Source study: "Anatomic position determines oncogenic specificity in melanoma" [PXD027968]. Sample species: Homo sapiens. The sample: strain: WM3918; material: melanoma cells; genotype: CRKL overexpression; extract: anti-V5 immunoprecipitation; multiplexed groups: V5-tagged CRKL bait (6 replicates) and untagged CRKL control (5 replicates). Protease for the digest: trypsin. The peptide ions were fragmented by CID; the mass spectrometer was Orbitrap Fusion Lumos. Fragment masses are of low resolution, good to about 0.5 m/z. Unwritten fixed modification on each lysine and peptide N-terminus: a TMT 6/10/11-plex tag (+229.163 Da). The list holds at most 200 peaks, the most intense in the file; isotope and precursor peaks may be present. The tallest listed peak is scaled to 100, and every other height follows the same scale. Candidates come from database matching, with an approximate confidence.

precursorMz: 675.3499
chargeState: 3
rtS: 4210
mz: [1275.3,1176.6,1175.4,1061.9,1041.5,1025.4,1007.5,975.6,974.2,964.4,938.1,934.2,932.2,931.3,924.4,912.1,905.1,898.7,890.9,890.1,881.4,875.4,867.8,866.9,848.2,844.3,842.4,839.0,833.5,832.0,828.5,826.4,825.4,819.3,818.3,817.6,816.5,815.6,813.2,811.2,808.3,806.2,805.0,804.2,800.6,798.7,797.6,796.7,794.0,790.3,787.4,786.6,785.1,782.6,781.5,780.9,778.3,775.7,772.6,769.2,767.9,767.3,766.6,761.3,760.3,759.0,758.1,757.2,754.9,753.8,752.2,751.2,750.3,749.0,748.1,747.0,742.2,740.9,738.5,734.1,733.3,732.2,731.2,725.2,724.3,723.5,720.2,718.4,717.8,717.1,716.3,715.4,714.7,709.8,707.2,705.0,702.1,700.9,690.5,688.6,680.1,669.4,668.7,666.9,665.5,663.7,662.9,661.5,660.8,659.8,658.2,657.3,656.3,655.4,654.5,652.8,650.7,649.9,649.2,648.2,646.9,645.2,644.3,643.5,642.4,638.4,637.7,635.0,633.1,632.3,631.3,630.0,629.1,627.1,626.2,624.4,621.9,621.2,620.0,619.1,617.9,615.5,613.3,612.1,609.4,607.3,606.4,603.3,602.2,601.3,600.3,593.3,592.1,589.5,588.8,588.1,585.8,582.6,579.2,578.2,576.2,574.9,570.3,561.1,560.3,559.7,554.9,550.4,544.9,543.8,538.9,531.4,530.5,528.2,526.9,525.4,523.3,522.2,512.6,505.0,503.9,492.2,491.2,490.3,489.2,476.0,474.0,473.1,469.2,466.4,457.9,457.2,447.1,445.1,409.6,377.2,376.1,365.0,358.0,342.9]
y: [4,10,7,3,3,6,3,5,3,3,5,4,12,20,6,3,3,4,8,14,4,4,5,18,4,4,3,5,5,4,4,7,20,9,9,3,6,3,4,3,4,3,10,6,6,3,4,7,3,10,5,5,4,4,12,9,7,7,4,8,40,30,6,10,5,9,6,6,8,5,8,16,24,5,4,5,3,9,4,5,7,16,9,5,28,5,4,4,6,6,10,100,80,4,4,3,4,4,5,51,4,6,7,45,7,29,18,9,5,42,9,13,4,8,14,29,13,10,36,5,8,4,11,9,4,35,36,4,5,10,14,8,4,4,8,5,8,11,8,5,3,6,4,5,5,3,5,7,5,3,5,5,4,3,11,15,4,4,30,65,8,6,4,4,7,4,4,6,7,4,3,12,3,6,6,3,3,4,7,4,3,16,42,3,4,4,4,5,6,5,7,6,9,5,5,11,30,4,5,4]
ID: SNNWSLEDVTASDK
Match confidence: confident
Chemical formula: C81[13C]8H140N20[15N]2O31
Precursor mass error: +0.7 ppm
Bonds covered: 10 of 13
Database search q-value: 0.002
From protein: Maternal embryonic leucine zipper kinase (MELK, Q14680)
Position in protein: 352-365
Neutral mass: 2023.028 Da
Explained peaks: 376.1 y(1), 377.2 y(1) isotope, 491.2 y(2), 492.2 y(2) isotope, 578.2 y(3), 579.2 y(3) isotope, 588.1 b(8)++, 637.7 b(9)++, 649.2 y(4), 688.6 b(10)++, 714.7 b(11)-H2O++, 724.3 b(11)++, 731.2 b(4), 750.3 y(5), 767.3 b(12)++, 790.3 a(5), 818.3 b(5), 931.3 b(6), 932.2 b(6) isotope, 964.4 y(7)